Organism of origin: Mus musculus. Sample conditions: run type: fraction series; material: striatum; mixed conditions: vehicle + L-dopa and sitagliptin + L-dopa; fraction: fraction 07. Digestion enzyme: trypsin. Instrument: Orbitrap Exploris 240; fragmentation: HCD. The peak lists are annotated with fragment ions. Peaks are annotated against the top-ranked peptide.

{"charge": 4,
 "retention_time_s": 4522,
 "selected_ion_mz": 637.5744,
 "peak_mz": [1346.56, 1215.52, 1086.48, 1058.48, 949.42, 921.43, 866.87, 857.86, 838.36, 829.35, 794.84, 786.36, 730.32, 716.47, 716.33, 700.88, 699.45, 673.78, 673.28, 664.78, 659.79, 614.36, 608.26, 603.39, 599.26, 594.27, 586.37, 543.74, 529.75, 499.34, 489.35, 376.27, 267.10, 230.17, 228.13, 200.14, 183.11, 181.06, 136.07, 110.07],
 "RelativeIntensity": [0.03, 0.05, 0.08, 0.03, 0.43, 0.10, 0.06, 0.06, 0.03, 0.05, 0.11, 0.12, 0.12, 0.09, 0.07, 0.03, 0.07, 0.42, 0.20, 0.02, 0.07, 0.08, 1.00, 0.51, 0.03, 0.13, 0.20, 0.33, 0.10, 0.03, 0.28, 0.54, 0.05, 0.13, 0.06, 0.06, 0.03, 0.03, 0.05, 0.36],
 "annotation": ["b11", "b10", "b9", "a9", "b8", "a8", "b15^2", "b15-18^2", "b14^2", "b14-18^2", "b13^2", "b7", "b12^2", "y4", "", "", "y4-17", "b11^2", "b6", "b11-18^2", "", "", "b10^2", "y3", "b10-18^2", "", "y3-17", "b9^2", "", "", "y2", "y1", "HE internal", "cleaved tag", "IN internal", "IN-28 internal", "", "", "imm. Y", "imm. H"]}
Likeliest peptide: TREGNDLYHEMIESGVINLK(+229.16) - confident
Modified residues: a TMT 6/10/11-plex tag on K20 | Theoretical neutral mass: 2546.3002 Da | Precursor mass error: -12.4 ppm | Bonds covered: 14 of 19 | Protein: ATP synthase F(1) complex catalytic subunit beta, mitochondrial (Atp5f1b, P56480) | Position in protein: 240-259 | Organism: Mus musculus | Neutral mass: 2546.268 Da | Stretches of unproven order: T1-D6